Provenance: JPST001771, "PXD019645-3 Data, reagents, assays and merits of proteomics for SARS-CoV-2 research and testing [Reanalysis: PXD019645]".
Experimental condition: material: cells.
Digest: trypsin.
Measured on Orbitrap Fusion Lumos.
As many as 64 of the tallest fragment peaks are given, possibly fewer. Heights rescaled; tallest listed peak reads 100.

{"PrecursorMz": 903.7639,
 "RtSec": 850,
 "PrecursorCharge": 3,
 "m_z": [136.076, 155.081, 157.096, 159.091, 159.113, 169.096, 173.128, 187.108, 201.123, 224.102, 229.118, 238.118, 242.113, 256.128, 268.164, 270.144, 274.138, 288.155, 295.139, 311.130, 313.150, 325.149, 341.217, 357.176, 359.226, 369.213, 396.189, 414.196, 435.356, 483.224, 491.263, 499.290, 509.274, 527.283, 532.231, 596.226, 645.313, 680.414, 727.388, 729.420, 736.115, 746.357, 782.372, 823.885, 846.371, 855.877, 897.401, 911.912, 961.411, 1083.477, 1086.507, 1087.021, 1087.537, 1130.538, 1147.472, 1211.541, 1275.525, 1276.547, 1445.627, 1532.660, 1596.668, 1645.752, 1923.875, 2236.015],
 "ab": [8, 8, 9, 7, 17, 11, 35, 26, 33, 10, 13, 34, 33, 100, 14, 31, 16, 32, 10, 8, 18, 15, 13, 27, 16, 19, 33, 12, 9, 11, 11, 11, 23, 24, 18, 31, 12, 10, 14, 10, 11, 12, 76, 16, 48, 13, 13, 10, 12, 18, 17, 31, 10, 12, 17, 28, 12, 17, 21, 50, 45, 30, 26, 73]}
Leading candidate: VSSISPGSATLLSSFGAWDHIC[Carbamidomethyl]NM[Oxidation]R
Certainty: 90%
Molecular formula: C116H181N33O38S2; Precursor mass error: +0.4 ppm
Peak labels: {"596.23": "y(4)", "846.37": "y(6) +HI", "961.41": "y(7) +D", "1147.47": "y(8) +W", "1275.53": "y(10) +GA", "1596.67": "y(13) +SSF", "911.91": "y(15)++ +LL", "1923.88": "y(16) +T", "2236.02": "y(20)", "187.11": "b(2) +VS", "274.14": "b(3) +S", "532.23": "y(4)-CH4SO", "645.31": "y(5)-CH4SO", "782.37": "y(6)-CH4SO", "897.40": "y(7)-CH4SO", "1083.48": "y(8)-CH4SO", "1445.63": "y(12)-CH4SO", "1532.66": "y(13)-CH4SO", "1645.75": "y(14)-CH4SO", "169.10": "b(2)-H2O", "256.13": "b(3)-H2O", "369.21": "b(4)-H2O", "159.11": "a(2)", "224.10": "SPG-H2O internal", "242.11": "SPG internal", "270.14": "SSI-H2O internal", "288.16": "SSI internal", "313.15": "PGSA internal", "414.20": "PGSAT internal", "527.28": "PGSATL internal", "159.09": "immonium W"}